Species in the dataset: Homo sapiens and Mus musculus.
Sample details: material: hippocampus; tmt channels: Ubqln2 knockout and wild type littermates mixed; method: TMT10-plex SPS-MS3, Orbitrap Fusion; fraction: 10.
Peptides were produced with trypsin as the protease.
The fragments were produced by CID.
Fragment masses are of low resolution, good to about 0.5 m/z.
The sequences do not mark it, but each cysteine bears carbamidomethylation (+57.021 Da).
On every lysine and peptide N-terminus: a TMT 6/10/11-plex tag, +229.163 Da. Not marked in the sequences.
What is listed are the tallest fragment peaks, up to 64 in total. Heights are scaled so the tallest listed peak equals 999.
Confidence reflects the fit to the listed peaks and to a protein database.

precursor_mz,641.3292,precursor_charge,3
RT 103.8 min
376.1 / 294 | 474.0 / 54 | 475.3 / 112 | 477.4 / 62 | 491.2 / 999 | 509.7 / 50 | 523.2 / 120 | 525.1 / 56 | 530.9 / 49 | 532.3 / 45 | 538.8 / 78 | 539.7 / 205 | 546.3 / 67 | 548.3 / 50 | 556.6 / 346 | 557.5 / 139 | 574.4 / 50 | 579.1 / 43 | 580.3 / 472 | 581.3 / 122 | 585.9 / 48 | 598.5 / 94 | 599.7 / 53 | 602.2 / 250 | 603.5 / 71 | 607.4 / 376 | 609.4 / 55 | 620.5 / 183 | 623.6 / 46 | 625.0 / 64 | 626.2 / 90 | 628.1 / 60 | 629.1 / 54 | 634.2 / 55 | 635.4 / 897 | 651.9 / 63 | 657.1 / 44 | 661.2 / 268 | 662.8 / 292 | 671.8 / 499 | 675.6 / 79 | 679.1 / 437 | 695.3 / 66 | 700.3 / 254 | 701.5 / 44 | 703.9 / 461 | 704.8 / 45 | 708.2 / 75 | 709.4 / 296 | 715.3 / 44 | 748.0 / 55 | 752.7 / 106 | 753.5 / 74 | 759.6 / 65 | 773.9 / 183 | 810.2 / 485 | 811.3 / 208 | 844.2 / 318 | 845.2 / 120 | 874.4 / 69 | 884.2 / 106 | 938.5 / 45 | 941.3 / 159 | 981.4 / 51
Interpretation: AEGDIEHMTEGFK, secure, 99%
PTMs: only the fixed ones; Error: +0.0 ppm; Intensity explained: 65%; Cleavages seen: 9 of 12; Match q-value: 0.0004; Protein's organism: Mus musculus; Order not shown by the fragments: A1-D4
What each peak is: 376.1 = y1, 523.2 = y2, 580.3 = y3, 810.2 = y5, 941.3 = y6, 539.7 = y7(2+), 661.2 = y9(2+), 602.2 = b4, 715.3 = b5, 844.2 = b6, 981.4 = b7, 491.2 = b7(2+), 556.6 = b8(2+), 607.4 = b9(2+), 671.8 = b10(2+), 700.3 = b11(2+), 773.9 = b12(2+), 662.8 = b10-H2O(2+), 709.4 = y4 or y10-H2O(2+), 635.4 = precursor-H2O(3+), 581.3 = y3 M+1, 845.2 = b6 M+1